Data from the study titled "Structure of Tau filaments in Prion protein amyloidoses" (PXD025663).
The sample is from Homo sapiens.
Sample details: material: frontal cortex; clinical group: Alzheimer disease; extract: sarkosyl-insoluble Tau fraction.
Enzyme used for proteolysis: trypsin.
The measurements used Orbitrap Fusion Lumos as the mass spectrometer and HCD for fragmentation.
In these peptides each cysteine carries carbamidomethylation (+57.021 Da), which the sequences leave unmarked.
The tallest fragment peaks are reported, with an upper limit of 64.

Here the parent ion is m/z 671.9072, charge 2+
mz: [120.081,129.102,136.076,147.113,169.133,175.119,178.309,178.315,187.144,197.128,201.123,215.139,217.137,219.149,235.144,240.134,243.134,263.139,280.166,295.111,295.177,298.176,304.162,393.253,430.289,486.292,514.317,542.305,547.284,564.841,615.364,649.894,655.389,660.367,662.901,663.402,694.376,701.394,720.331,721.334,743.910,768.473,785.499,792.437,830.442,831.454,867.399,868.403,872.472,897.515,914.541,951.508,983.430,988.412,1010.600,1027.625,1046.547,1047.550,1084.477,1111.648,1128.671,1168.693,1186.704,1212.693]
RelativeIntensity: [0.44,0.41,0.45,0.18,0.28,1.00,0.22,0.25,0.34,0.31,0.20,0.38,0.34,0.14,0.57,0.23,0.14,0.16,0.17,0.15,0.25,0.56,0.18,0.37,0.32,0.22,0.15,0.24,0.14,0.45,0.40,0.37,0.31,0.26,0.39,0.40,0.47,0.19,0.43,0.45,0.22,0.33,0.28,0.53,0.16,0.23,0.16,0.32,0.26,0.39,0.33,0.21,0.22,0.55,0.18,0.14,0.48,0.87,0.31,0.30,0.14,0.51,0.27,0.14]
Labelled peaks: y1 at 175.119; a2 at 187.144; b2-18 at 197.128; b2 at 215.139; LE internal at 243.134; b3-18 at 298.176; y6(2+) at 393.253; y3 at 430.289; y8(2+) at 514.317; y4-17 at 542.305; y9(2+) at 564.841; y10(2+) at 615.364; y5-17 at 655.389; parent-18(2+) at 662.901; parent-18(2+) isotope at 663.402; y6-17 at 768.473; y6 at 785.499; y7-17 at 897.515; y7 at 914.541; y8-17 at 1010.600; y8 at 1027.625; y9-17 at 1111.648; y9 at 1128.671; b10 at 1168.693; y10-17 at 1212.693
Likeliest peptide: LTTLELLEVRR [very high]
Elemental formula: C59H107N17O18; Theoretical neutral mass: 1341.7980 Da; Precursor error: +1.4 ppm; Matched intensity: 42%; Backbone bonds with an ion: 7 of 10; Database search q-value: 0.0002; Organism: Homo sapiens; Residues the ladder does not order: L6-E8, V9-R10